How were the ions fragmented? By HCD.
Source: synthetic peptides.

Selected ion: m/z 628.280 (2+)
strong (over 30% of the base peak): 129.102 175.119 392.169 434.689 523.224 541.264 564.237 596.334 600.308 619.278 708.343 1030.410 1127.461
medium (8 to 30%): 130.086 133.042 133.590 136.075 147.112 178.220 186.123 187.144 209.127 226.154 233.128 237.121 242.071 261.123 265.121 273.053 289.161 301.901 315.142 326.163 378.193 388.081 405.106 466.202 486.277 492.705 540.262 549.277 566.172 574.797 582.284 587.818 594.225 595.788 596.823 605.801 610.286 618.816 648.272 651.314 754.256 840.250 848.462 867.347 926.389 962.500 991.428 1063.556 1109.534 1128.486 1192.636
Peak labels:
| m/z | ion |
|---|---|
| 175.12 | y1 |
| 392.17 | y3 |
| 594.23 | y5 |
| 754.26 | y6 |
| 867.35 | y7 |
| 1030.41 | y8 |
| 1127.46 | y9 |
| 564.24 | y9 2+ |
| 226.15 | b2 |
| 209.13 | b2-NH3 |
| 619.28 | precursor-H2O 2+ |
| 133.04 | imm(C(cam)) |
| 136.08 | imm(Y) |
Candidate sequences:
1. KPYIC(cam)SDC(cam)GR (99%)
Modifications: carbamidomethylation on C5 and carbamidomethylation on C8 | Formula: C51H82N16O17S2 | Matched intensity: 24% | Cleavages seen: 7 of 9 | Observed mass: 1254.545 Da | Residues the ladder does not order: S6-D7, C8-G9